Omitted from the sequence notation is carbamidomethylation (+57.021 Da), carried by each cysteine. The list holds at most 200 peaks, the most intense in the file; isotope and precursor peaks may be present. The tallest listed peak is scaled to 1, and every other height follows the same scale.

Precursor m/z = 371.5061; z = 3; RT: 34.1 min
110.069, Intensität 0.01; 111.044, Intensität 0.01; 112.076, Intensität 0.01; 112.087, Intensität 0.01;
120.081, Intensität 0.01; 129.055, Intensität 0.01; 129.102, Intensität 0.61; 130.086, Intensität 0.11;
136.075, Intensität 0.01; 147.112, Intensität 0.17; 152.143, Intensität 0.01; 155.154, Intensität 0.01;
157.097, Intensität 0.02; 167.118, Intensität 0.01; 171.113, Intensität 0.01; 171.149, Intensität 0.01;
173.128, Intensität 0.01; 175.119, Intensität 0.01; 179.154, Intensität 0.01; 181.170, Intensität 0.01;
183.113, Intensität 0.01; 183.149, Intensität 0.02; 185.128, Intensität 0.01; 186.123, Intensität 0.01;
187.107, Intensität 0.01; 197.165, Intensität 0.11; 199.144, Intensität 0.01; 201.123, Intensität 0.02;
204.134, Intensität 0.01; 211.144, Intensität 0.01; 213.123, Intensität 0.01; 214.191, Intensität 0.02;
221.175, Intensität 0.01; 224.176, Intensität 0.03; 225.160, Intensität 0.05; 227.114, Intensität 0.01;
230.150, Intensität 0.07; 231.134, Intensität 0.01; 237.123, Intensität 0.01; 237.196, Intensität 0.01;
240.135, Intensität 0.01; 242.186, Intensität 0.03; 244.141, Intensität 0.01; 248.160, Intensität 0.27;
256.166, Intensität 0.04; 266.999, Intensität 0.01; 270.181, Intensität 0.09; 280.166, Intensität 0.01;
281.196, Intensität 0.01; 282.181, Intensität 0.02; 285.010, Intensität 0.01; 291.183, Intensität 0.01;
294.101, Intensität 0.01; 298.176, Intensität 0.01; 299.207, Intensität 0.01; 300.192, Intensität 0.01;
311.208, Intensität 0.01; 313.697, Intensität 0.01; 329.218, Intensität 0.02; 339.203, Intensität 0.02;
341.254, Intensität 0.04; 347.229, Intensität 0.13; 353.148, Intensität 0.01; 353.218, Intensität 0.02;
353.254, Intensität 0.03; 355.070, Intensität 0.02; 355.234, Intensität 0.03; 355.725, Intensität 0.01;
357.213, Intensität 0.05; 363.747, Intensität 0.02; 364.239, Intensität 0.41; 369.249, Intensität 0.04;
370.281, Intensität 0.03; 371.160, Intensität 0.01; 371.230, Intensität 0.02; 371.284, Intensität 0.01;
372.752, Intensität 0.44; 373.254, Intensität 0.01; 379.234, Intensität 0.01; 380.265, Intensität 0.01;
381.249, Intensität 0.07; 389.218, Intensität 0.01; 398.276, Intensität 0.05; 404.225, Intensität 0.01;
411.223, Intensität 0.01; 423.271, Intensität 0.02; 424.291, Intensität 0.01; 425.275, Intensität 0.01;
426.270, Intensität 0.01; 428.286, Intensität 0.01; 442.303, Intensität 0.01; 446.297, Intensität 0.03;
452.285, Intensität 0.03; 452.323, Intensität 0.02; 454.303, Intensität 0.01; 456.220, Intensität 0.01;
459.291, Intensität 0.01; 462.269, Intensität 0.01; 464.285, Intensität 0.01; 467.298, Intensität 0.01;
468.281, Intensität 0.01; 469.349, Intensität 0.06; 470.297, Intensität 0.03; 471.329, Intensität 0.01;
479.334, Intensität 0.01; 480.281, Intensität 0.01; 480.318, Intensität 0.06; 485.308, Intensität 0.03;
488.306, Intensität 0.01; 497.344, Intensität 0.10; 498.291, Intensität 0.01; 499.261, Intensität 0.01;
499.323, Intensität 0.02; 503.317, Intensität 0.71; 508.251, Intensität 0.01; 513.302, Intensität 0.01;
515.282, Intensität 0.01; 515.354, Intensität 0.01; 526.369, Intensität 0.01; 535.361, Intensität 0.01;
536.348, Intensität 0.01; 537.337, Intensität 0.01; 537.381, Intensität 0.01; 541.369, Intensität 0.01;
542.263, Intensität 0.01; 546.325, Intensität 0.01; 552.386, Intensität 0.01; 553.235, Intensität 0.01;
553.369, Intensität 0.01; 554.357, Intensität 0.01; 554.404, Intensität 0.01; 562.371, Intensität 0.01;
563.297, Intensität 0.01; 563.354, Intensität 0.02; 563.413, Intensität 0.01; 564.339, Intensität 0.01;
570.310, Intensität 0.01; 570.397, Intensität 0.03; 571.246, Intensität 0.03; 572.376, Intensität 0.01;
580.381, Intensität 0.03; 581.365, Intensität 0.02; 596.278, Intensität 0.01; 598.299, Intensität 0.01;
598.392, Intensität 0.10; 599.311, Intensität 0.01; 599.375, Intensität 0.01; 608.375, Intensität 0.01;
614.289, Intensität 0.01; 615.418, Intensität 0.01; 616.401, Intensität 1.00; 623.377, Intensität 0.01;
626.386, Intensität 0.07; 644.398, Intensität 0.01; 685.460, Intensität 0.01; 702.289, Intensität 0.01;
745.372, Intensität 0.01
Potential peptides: {"SRPDDMYTK": "likely, 65%"}
Ion assignments: 112.087 imm R-NH3, 129.102 y1-H2O, 130.086 y1-NH3, 136.075 imm Y, 147.112 y1, 227.114 b2-NH3, 230.150 y2-H2O, 231.134 y2-NH3, 244.141 b2, 248.160 y2, 411.223 y3, 456.220 b4, 542.263 y4, 553.235 b5-H2O, 571.246 b5, 702.289 b6

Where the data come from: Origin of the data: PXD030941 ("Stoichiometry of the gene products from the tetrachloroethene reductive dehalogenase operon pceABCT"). The sample was digested using trypsin. The instrument was Orbitrap Exploris 480.